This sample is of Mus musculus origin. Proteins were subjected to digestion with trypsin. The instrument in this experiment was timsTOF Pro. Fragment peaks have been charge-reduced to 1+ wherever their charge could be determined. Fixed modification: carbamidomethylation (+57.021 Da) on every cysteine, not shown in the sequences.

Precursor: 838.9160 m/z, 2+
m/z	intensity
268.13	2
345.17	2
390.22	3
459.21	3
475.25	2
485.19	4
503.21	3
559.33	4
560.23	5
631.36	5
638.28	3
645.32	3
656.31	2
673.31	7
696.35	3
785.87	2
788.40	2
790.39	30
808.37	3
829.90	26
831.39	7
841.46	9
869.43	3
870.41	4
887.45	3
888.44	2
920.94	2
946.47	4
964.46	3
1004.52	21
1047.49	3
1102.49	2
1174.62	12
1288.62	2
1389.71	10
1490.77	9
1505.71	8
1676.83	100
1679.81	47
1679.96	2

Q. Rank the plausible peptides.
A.
1) DATNTGIK(+86.04)CAGIDVR (confidence 90%)

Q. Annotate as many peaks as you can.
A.
* 559.33 = y5
* 790.39 = y7
* 1004.52 = y8
* 1174.62 = y10
* 1389.71 = y12
* 1490.77 = y13
* 503.21 = b5
* 560.23 = b6
* 673.31 = b7
* 887.45 = b8
* 1047.49 = b9
* 1288.62 = b12
* 869.43 = b8-H2O
* 870.41 = b8-NH3
* 645.32 = a7
* 829.90 = p-H2O^2+
* 1676.83 = p